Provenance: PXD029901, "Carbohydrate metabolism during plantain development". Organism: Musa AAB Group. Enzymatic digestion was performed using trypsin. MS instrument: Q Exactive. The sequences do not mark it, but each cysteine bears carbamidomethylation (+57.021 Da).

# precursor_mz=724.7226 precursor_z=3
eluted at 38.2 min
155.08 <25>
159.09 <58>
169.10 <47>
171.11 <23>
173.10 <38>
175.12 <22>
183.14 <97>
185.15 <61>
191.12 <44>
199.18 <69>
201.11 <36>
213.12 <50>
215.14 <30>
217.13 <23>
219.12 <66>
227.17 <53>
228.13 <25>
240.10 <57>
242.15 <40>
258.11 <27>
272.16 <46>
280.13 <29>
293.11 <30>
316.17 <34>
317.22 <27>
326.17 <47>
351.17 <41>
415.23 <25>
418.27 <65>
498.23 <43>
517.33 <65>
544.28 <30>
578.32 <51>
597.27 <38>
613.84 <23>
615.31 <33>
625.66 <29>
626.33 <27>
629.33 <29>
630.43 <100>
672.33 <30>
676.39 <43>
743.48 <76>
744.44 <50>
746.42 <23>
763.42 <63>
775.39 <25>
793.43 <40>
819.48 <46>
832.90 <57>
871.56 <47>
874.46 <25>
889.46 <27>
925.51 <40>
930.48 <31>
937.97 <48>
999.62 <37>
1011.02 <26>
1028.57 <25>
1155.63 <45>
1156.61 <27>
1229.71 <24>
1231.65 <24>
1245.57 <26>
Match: EAPAFVEQATEQQILVTGIK
Certainty: strong
Chemical formula: C97H158N24O32 | Mass error: -0.7 ppm | Backbone bonds with an ion: 8 of 19 | Precursor neutral mass: 2171.146 Da | Residues the ladder does not order: E1-V6, E7-A9, T10-E11, Q13-I14, G18-K20
Peak identities: 280.13 b3-18; 317.22 y3; 351.17 b4-18; 418.27 y4; 498.23 b5-18; 517.33 y5; 615.31 b6; 630.43 y6; 871.56 y8; 999.62 y9; 1229.71 y11